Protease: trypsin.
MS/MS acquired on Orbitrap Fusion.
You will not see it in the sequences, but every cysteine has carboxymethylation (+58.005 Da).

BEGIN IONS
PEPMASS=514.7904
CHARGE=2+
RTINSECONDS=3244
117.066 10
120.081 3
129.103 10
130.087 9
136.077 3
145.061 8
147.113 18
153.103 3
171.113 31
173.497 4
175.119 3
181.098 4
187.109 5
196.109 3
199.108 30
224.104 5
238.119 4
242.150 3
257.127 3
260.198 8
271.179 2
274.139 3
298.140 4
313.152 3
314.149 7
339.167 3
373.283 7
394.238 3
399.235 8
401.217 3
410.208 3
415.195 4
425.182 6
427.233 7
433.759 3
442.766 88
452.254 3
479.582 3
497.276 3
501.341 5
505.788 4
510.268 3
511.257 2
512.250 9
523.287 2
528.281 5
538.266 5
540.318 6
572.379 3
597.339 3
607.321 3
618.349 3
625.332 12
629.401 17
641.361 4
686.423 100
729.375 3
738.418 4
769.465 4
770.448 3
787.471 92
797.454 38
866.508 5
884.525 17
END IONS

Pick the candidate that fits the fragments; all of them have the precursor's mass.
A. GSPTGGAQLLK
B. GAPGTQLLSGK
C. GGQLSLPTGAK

A, peptide GSPTGGAQLLK. Matched b and y ions per candidate: 12 for A, 4 for B and 1 for C.

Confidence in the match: firm
What each peak is:
m/z 147.113: y1
m/z 260.198: y2
m/z 373.283: y3
m/z 501.341: y4
m/z 572.379: y5
m/z 629.401: y6
m/z 686.423: y7
m/z 787.471: y8
m/z 394.238: y8^2
m/z 884.525: y9
m/z 442.766: y9^2
m/z 145.061: b2
m/z 129.103: y1-H2O
m/z 130.087: y1-NH3
m/z 769.465: y8-H2O
m/z 770.448: y8-NH3
m/z 866.508: y9-H2O
m/z 433.759: y9-H2O^2
m/z 224.104: b3-H2O
m/z 117.066: a2
m/z 505.788: precursor-H2O^2
m/z 171.113: PT-CO internal
m/z 181.098: PT-H2O internal
m/z 199.108: PT internal
m/z 242.150: QL internal
m/z 257.127: GAQ internal
m/z 313.152: PTGG internal
m/z 314.149: GGAQ internal
m/z 512.250: PTGGAQ internal